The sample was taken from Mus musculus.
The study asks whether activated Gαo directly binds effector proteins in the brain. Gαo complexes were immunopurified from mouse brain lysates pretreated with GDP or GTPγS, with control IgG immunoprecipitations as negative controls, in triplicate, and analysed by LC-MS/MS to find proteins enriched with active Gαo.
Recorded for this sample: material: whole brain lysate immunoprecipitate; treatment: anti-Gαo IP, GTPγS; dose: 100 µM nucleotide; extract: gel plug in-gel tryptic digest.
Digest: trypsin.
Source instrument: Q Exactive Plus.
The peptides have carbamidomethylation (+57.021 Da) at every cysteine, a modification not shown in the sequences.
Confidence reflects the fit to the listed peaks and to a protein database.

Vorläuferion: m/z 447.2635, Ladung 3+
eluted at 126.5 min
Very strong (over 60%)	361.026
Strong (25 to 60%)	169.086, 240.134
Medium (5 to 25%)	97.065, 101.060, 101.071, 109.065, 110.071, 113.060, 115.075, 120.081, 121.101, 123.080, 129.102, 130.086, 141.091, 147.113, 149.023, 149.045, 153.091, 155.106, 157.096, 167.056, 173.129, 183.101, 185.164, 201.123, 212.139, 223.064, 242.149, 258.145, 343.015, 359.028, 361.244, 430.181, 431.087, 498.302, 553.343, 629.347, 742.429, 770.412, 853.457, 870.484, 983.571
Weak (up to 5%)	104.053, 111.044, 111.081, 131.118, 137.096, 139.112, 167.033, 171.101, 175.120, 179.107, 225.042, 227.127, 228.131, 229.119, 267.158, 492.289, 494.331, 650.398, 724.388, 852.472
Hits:
1) VGTVLQLMHTLK, almost certain
Calculated monoisotopic mass: 1338.7693 Da | Bond coverage: 9 of 11 | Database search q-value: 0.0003 | Observed mass: 1338.769 Da | Residues the ladder does not order: V1-G2, T10-L11
Peak annotations: b3-H2O at 240.134; y8 at 983.571; y6 at 742.429; a2 at 129.102; y7 at 870.484; y5 at 629.347; y1 at 147.113; b2 at 157.096; y7-NH3 at 853.457; y4 at 498.302; b3 at 258.145; y3 at 361.244; imm(Q) at 101.071; imm(H) at 110.071; y1-NH3 at 130.086; y7-H2O at 852.472; y8++ at 492.289; imm(M) at 104.053